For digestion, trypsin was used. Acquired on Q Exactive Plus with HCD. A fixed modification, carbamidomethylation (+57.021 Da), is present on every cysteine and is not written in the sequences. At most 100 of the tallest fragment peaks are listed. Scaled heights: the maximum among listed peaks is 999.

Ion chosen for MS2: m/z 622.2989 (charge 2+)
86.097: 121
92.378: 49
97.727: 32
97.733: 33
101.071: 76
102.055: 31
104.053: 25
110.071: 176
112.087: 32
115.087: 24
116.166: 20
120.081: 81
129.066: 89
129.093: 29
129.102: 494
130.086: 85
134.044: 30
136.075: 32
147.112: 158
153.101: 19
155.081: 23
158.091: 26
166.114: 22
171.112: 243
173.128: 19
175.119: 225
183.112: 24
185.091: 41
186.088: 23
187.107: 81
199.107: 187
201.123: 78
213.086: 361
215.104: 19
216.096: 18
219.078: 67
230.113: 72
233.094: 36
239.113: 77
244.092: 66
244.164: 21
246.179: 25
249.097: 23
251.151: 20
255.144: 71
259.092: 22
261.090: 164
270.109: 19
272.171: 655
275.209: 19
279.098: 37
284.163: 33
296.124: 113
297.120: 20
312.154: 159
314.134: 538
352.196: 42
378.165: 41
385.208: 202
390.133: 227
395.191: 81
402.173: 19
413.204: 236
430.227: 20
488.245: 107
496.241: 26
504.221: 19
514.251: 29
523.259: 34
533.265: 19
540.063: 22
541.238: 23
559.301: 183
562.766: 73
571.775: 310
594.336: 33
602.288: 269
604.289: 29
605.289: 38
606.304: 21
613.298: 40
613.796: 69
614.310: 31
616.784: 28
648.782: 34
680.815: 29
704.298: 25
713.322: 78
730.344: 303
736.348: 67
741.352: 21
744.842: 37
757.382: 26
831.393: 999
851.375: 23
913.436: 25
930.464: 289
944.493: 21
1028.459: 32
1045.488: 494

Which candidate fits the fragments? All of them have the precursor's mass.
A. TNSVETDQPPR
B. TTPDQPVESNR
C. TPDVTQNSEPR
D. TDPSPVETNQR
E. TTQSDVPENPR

Pick C, TPDVTQNSEPR.

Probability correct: 0.99
Assigned peaks:
ion	m/z
y7	831.393
y2	272.171
b3	314.134
y9	1045.488
internal-PD	213.086
y10²⁺	571.775
y6	730.344
y8	930.464
y5	602.288
a2	171.112
b4	413.204
y1	175.119
a4	385.208
b2	199.107
internal-PDV	312.154
b3-H2O	296.124
y4	488.245
b4-H2O	395.191
y6-NH3	713.322
internal-VT	201.123
immonium Q	101.071
y10-H2O²⁺	562.766
internal-TQ	230.113
y2-NH3	255.144
internal-PD-CO	185.091
prec-H2O²⁺	613.298
y9-NH3	1028.459
immonium R-NH3	112.087
immonium E	102.055
b5	514.251
y1-NH3	158.091
b5-H2O	496.241
y8-NH3	913.436
internal-VT-H2O	183.112
internal-VT-CO	173.128